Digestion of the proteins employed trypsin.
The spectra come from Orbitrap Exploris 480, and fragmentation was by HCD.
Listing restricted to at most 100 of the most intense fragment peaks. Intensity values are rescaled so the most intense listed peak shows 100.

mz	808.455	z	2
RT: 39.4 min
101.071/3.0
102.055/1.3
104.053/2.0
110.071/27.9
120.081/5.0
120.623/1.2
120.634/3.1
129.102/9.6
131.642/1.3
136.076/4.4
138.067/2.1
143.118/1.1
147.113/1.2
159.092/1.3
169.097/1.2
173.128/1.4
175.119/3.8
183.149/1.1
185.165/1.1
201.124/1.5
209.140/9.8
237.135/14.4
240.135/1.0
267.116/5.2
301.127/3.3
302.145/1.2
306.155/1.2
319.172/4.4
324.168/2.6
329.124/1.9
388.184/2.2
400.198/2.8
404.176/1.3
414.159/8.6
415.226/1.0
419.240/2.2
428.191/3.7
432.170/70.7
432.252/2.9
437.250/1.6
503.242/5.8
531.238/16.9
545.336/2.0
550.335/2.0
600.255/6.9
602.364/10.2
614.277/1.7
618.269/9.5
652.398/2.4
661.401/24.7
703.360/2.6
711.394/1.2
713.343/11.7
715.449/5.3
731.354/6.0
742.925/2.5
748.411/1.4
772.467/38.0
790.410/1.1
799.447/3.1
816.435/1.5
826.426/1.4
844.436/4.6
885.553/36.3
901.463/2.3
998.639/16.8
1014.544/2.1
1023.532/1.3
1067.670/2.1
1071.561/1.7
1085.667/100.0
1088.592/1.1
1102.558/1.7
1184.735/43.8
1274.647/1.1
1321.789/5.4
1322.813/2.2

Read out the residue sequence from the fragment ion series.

The precursor appears at m/z 808.455 with charge 2+; its neutral mass is 1614.895 Da.

Stepping through the y ions from the C-terminus, beginning from water plus a proton (19.018):
y1 175.119: +156.101 = R
y3 319.172: +144.053 = a gap that may be G + S (this step gives no order)
y4 432.252: +113.080 = L/I
y5 545.336: +113.084 = L/I
y6 602.364: +57.028 = G
y7 715.449: +113.085 = L/I
y8 772.467: +57.018 = G
y9 885.553: +113.086 = L/I
y10 998.639: +113.086 = L/I
y11 1085.667: +87.028 = S
y12 1184.735: +99.068 = V
y13 1321.789: +137.054 = H
From the last y ion to the intact peptide (MH+): 294.11 = a gap that may be F + M(+15.99), or M + Y (this step gives no order)

b ions, from the N-terminus, starting at a proton (1.007):
b? 432.170: +431.163 = residues not identified by this step
b? 531.238: +99.068 = V
b? 618.269: +87.031 = S
b? 731.354: +113.085 = L/I
b? 844.436: +113.082 = L/I
b? 901.463: +57.027 = G
b? 1014.544: +113.081 = L/I
b? 1071.561: +57.017 = G

Together the steps give [294.11]HVSLLGLGLL[144.053]R, with each open stretch written as its mass. L = Leu or Ile.

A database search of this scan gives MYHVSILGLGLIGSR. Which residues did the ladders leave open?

294.11: MY, 294.104 by calculation
144.053: GS, 144.053 by calculation
Peptide mass: 1614.892 Da (calculated).

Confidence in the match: 99%
Annotation: {"175.119": "y1", "319.172": "y3", "432.252": "y4", "545.336": "y5", "602.364": "y6", "715.449": "y7", "772.467": "y8", "885.553": "y9", "998.639": "y10", "1085.667": "y11", "1184.735": "y12", "1321.789": "y13", "661.401": "y13^2", "742.925": "y14^2", "432.170": "b3", "531.238": "b4", "618.269": "b5", "731.354": "b6", "844.436": "b7", "901.463": "b8", "1014.544": "b9", "1071.561": "b10", "302.145": "y3-NH3", "415.226": "y4-NH3", "1067.670": "y11-H2O", "652.398": "y13-H2O^2", "414.159": "b3-H2O", "600.255": "b5-H2O", "713.343": "b6-H2O", "826.426": "b7-H2O", "267.116": "a2", "404.176": "a3", "503.242": "a4", "703.360": "a6", "799.447": "precursor-H2O^2", "173.128": "internal SI-CO", "201.124": "internal SI", "209.140": "internal HV-CO", "237.135": "internal HV", "301.127": "internal YH", "306.155": "internal HVS-H2O", "324.168": "internal HVS", "400.198": "internal YHV", "437.250": "internal HVSI", "104.053": "imm(M)", "110.071": "imm(H)", "136.076": "imm(Y)"}